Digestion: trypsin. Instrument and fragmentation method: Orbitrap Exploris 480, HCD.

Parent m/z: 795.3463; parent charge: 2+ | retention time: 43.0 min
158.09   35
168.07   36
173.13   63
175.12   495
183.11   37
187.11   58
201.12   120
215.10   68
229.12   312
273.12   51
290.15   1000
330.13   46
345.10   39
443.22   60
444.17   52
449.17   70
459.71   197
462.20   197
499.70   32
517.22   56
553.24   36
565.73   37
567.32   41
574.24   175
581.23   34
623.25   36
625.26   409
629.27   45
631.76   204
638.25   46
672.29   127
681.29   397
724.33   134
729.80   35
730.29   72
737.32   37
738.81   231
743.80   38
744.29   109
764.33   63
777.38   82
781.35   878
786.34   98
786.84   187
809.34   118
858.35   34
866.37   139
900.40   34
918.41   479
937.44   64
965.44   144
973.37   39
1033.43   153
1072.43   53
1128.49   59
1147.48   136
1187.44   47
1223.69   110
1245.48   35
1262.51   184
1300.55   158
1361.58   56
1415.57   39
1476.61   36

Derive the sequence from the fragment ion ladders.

The precursor, m/z 795.3463 with charge state 2+, has neutral mass 1588.678 Da.

y series, read from the C-terminus, starting from water plus a proton (19.018):
y1 175.12: +156.10 = R
y2 290.15: +115.03 = D
y4 462.20: +172.05 = maybe D + G; order not shown
y5 625.26: +163.06 = Y
y6 724.33: +99.07 = V
y7 781.35: +57.02 = G
y8 918.41: +137.06 = H
y9 1033.43: +115.02 = D
y10 1147.48: +114.05 = N
y11 1262.51: +115.03 = D
y12 1361.58: +99.07 = V
y13 1476.61: +115.03 = D
Between the last y ion and the whole peptide (MH+): 113.08 = L/I

From a start of one proton (1.007), the b ions read from the N-terminal end:
b2 229.12: +228.11 = maybe D + L/I, or E + V, or M + P; order not shown
b4 443.22: +214.10 = maybe D + V; order not shown
b6 672.29: +229.07 = maybe D + N; order not shown
b7 809.34: +137.05 = H
b8 866.37: +57.03 = G
b9 965.44: +99.07 = V
b10 1128.49: +163.05 = Y
b12 1300.55: +172.06 = maybe D + G; order not shown
b13 1415.57: +115.02 = D
Final b -> MH+ less water: 156.10 = R

Partial sequence: LDVDNDHGVY(172.06 Da)DR. I and L are not distinguished.

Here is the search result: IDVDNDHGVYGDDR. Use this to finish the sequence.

GD weighs 172.048, for the gap of 172.06.
Peptide mass: 1588.675 Da (calculated).

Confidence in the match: almost certain
Fragment ions: 158.09 -> y1-NH3, 175.12 -> y1, 187.11 -> internal DV-CO, 201.12 -> a2, 215.10 -> internal DV, 229.12 -> b2, 273.12 -> y2-NH3, 290.15 -> y2, 330.13 -> internal DVD, 345.10 -> internal DND, 443.22 -> b4, 459.71 -> y8++, 462.20 -> y4, 517.22 -> y9++, 565.73 -> y10-NH3++, 574.24 -> y10++, 623.25 -> y11-NH3++, 625.26 -> y5, 631.76 -> y11++, 672.29 -> b6, 681.29 -> y12++, 724.33 -> y6, 729.80 -> y13-H2O++, 730.29 -> y13-NH3++, 738.81 -> y13++, 764.33 -> y7-NH3, 781.35 -> y7, 786.34 -> parent-H2O++, 786.84 -> parent-NH3++, 809.34 -> b7, 866.37 -> b8, 900.40 -> y8-H2O, 918.41 -> y8, 937.44 -> a9, 965.44 -> b9, 1033.43 -> y9, 1128.49 -> b10, 1147.48 -> y10, 1245.48 -> y11-NH3, 1262.51 -> y11, 1300.55 -> b12, 1361.58 -> y12, 1415.57 -> b13, 1476.61 -> y13